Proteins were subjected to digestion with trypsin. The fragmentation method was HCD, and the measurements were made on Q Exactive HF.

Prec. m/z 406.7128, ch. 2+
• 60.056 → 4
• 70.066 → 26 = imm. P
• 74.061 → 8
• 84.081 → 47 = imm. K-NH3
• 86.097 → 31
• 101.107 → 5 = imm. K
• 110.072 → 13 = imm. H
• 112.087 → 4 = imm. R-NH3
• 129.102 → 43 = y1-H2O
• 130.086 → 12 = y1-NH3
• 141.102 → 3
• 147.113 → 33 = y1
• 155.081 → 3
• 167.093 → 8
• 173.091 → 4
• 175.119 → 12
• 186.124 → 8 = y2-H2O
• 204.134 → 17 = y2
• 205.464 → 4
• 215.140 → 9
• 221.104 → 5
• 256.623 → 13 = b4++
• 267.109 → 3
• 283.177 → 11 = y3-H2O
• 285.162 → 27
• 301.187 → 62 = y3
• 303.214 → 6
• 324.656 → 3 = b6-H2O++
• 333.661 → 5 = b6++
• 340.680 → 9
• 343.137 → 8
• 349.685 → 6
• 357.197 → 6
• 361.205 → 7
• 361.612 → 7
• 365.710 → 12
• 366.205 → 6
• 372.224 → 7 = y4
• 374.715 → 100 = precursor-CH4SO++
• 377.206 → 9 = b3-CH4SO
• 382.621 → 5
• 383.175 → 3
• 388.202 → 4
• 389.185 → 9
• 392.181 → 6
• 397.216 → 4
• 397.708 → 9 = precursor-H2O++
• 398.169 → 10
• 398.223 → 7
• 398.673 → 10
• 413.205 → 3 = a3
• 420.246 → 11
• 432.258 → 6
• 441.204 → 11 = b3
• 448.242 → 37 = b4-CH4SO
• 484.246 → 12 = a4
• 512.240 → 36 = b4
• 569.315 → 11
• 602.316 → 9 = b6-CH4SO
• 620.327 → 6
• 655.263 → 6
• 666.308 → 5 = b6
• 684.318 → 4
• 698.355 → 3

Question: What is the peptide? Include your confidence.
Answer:
* RM[+15.9949]HAPGK: fairly high

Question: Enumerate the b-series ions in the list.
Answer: b3, b4 and b6.

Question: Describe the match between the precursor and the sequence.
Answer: Calc. m/z 406.7134, error -1.5 ppm.

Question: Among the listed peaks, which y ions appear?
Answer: y1, y2, y3 and y4.